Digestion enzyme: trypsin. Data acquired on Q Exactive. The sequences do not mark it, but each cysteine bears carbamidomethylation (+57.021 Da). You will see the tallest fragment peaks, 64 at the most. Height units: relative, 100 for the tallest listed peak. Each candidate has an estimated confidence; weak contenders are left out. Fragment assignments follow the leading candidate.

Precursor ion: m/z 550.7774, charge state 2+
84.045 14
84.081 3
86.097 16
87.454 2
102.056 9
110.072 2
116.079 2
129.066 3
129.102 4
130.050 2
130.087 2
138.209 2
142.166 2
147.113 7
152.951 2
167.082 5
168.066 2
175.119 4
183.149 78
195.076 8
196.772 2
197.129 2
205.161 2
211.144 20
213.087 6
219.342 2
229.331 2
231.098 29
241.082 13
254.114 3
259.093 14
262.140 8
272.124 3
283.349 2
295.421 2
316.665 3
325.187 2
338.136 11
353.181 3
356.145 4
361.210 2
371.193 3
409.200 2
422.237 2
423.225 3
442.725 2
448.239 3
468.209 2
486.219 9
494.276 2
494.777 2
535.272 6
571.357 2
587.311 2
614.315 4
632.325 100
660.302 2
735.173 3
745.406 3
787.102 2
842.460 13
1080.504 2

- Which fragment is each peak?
  84.045: immonium E-H2O, 84.081: immonium K-NH3, 86.097: immonium L/I, 102.056: a1, 129.102: y1-H2O, 130.087: y1-NH3, 147.113: y1, 183.149: int PI-CO, 211.144: int PI, 231.098: a2, 241.082: b2-H2O, 254.114: int PSS-H2O, 259.093: b2, 262.140: y2, 272.124: int PSS, 316.665: y6++, 338.136: b3-H2O, 356.145: b3, 361.210: y3, 371.193: int PSSV, 448.239: y4, 486.219: int PSSVD, 535.272: y5, 614.315: y6-H2O, 632.325: y6, 745.406: y7, 842.460: y8

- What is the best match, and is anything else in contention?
  #1 EEPIPSSVDK, high, 99%